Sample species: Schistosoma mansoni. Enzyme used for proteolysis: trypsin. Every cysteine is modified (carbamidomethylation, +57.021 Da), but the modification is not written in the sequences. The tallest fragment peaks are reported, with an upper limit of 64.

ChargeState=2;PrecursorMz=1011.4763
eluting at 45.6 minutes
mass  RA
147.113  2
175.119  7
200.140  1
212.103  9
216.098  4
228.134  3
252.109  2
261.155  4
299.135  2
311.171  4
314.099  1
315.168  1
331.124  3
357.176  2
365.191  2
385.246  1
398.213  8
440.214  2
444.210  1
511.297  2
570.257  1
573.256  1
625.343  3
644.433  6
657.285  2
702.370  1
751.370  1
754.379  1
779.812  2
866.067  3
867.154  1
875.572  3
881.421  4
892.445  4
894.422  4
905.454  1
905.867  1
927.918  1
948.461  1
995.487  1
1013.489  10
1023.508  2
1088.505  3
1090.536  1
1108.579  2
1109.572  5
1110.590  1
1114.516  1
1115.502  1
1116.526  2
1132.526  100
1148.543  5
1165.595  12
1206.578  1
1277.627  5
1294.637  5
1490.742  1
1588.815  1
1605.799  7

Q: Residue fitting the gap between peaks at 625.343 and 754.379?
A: The separation is 129.036, consistent with glutamate (E) at residue mass 129.043.

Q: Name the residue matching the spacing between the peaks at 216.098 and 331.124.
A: The step is 115.026; aspartate (D) has residue mass 115.027 and matches it.

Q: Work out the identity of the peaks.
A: y1 (147.113), y2 (261.155), y3 (398.213), y4 (511.297), y5 (625.343), y6 (754.379), y10 (1108.579), y11 (1165.595), y12 (1294.637), b2 (216.098), b3 (331.124), y12-NH3 (1277.627), b3-NH3 (314.099), int GPG (212.103), int SPN (299.135), int PNV (311.171), int ENI (357.176), int NIH (365.191), int PNVE (440.214), int TVEN (444.210)

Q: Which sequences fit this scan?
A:
1. SQDSPNVEGPGTVENIHNK 0.99

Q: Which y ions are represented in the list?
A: y1, y2, y3, y4, y5, y6, y10, y11 and y12.

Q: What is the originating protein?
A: Putative mitochondrial import receptor subunit tom40 (G4VRE1), residues 23 to 41.

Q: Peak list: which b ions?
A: b2 and b3.